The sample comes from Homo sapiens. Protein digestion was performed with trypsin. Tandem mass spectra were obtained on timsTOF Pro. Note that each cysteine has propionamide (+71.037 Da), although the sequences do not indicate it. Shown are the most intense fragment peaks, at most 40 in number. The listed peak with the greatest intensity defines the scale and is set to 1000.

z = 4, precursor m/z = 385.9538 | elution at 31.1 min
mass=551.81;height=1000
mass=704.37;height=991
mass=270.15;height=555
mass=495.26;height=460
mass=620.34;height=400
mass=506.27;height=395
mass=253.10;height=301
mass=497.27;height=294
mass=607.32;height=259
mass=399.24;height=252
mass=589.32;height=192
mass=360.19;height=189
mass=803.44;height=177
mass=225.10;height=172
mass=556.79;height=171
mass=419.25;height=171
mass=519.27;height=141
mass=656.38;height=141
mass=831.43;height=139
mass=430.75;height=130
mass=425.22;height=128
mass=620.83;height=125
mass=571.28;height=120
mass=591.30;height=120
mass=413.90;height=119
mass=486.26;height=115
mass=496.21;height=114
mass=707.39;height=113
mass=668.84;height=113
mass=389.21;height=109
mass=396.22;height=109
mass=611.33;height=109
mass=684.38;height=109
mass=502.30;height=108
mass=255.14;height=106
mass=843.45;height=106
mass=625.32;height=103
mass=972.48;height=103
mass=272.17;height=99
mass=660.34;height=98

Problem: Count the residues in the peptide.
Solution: Residues: 13.

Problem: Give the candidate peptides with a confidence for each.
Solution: SVDHLERPTSFPR (99%)

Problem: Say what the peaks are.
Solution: 551.81 -> y9²⁺, 704.37 -> y6, 495.26 -> y8²⁺, 620.34 -> y10²⁺, 506.27 -> y4, 607.32 -> y5, 589.32 -> y5-H2O, 419.25 -> y3, 413.90 -> y10³⁺, 486.26 -> y8-H2O²⁺, 668.84 -> y11-H2O²⁺, 611.33 -> y10-H2O²⁺, 255.14 -> y2-NH3, 843.45 -> y7-NH3, 972.48 -> y8-NH3, 272.17 -> y2

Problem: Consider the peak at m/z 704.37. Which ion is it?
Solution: The annotation at m/z 704.37 is y6, which stands for the last 6 residues (PTSFPR), charge 1+.

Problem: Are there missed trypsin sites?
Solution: No site was missed.